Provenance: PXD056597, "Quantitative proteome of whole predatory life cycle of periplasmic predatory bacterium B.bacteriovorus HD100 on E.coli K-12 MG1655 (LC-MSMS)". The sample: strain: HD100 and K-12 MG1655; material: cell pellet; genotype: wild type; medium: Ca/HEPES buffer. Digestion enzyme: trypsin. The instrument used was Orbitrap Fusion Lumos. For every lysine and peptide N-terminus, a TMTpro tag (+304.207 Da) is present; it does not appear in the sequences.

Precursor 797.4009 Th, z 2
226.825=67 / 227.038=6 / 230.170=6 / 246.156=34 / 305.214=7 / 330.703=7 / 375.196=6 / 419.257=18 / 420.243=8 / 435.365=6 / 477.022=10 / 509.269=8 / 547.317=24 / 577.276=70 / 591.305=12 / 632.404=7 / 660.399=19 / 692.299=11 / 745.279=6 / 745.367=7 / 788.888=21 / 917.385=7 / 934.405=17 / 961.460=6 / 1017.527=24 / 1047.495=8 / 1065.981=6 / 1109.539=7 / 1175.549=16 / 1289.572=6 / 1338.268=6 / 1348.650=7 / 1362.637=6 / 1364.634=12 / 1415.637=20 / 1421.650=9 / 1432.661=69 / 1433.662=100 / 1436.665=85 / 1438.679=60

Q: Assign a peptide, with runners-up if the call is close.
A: NQIQNDMAEAR (0.99)

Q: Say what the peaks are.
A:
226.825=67 ? / 227.038=6 ? / 230.170=6 ? / 246.156=34 y2 / 305.214=7 whole tag / 330.703=7 ? / 375.196=6 y3 / 419.257=18 b1 / 420.243=8 ? / 435.365=6 ? / 477.022=10 ? / 509.269=8 ? / 547.317=24 b2 / 577.276=70 y5 / 591.305=12 ? / 632.404=7 a3 / 660.399=19 b3 / 692.299=11 y6 / 745.279=6 ? / 745.367=7 ? / 788.888=21 p-NH3 2+ / 917.385=7 y8-NH3 / 934.405=17 y8 / 961.460=6 ? / 1017.527=24 b6 / 1047.495=8 y9 / 1065.981=6 ? / 1109.539=7 ? / 1175.549=16 y10 / 1289.572=6 ? / 1338.268=6 ? / 1348.650=7 b9 / 1362.637=6 ? / 1364.634=12 ? / 1415.637=20 ? / 1421.650=9 ? / 1432.661=69 ? / 1433.662=100 ? / 1436.665=85 ? / 1438.679=60 ?

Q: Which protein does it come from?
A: Riboflavin biosynthesis protein (ribC, Q6MMW6), residues 295 to 305.

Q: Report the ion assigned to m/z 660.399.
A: Identity of m/z 660.399: b3 - the first 3 residues (NQI), charge 1+.

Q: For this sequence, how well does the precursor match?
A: m/z calculated: 797.4023. Resulting error: -1.8 ppm.